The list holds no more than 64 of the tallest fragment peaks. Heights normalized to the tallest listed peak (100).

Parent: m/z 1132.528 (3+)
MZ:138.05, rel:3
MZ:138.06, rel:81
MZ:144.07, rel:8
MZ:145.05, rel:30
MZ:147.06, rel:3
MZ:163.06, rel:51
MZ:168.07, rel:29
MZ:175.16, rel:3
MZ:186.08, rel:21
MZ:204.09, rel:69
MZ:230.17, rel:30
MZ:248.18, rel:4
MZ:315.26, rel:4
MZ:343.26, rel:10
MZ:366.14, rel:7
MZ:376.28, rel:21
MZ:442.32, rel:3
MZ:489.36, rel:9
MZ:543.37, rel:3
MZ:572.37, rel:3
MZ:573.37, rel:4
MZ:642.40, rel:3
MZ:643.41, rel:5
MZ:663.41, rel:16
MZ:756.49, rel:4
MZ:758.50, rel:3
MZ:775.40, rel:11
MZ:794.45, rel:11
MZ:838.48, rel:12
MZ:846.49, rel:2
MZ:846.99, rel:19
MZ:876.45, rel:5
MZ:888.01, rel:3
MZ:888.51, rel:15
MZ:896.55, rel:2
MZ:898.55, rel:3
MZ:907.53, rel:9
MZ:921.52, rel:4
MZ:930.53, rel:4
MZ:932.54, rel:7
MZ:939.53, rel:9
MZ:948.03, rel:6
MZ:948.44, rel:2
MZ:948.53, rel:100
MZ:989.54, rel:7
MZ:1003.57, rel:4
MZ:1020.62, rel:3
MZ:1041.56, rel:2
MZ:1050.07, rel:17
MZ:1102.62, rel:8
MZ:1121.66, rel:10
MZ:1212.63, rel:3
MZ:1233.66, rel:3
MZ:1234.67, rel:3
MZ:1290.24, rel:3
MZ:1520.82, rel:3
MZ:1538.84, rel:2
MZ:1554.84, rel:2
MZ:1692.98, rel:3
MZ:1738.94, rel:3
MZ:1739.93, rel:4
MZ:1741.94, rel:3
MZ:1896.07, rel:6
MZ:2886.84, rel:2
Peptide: [+229.1629]-LN[+1702.5813]DTLLMC[+71.0371]LK[+229.1629] [0.90]
Organism: Homo sapiens | Neutral mass: 3394.562 Da
Annotated peaks: 948.53 Y1^2 | 138.06 HexNAc fragment oxonium | 204.09 HexNAc oxonium | 230.17 tag ion | 168.07 HexNAc-2H2O oxonium | 376.28 y1 | 186.08 HexNAc-H2O oxonium | 846.99 Y0^2 | 1050.07 Y2^2 | 663.41 y3 | 794.45 y4 | 1121.66 y7 | 343.26 b1 | 489.36 y2 | 907.53 y5 | 144.07 HexNAc fragment oxonium | 366.14 HexHexNAc oxonium | 1896.07 Y1 | 315.26 a1 | 1020.62 y6 | 1692.98 Y0

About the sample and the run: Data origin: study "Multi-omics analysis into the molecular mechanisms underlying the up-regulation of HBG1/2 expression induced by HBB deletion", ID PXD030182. The analysed material came from Homo sapiens. Recorded for this sample: strain: HUDEP2; material: cells; mixed conditions: wild type and HBB knockout. The digest was prepared with trypsin. Spectra from LTQ Orbitrap, fragmentation method HCD.